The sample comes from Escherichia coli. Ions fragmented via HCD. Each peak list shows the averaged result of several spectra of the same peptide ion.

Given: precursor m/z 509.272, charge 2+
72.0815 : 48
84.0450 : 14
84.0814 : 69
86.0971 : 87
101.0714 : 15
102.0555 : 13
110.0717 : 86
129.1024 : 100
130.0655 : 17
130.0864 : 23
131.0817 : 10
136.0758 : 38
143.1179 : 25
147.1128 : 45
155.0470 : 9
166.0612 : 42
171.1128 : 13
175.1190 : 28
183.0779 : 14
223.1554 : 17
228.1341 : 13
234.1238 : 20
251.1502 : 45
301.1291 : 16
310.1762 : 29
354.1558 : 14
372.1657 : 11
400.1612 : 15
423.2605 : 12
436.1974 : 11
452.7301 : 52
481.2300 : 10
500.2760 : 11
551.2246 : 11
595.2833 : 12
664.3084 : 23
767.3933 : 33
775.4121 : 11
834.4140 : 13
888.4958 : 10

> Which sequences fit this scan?
* IHGTADIYK: 0.99

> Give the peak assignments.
{"147.1128": "y1", "310.1762": "y2", "423.2605": "y3", "767.3933": "y7", "452.7301": "y8 2+", "251.1502": "b2", "595.2833": "b6", "129.1024": "y1-H2O", "130.0864": "y1-NH3", "223.1554": "a2", "84.0814": "Imm-K-NH3", "86.0971": "Imm-L/I", "110.0717": "Imm-H", "136.0758": "Imm-Y"}